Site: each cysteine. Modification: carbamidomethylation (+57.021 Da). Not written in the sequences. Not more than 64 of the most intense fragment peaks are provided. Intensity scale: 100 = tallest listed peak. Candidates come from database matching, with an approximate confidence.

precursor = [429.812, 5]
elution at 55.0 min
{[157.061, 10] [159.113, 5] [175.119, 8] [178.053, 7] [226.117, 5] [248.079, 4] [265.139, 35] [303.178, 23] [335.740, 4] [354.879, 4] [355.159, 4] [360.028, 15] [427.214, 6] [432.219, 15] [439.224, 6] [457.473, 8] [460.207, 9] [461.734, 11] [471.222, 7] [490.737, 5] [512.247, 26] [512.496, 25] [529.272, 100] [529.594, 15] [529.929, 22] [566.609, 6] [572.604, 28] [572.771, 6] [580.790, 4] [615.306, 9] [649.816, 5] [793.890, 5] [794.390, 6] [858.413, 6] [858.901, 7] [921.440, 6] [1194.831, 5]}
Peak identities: [(175.119, "y1 +R"), (303.178, "y2 +Q"), (432.219, "y3 +E"), (529.272, "y4 +P"), (265.139, "y4 2+"), (471.222, "y8 2+"), (439.224, "y11 3+ +RFA"), (793.890, "y14 2+ +GVD"), (529.594, "y14 3+"), (858.413, "y15 2+ +E"), (572.604, "y15 3+"), (615.306, "y16 3+ +K"), (512.247, "y4-NH3"), (649.816, "y11-NH3 2+"), (159.113, "a2"), (355.159, "int(PEQ)"), (460.207, "int(SDKE)"), (529.929, "y14 3+ isotope"), (794.390, "y14 2+ isotope")]
Match: VSDKEGVDRFASSTHPEQR [secure, 99%]
PTMs: none
Matched intensity: 70%
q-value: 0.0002
Neutral mass: 2144.024 Da

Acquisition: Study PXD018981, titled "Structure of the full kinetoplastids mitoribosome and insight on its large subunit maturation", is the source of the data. The study's record names Leishmania tarentolae and Trypanosoma cruzi cruzi. Cleaved with trypsin. The instrument was Q Exactive.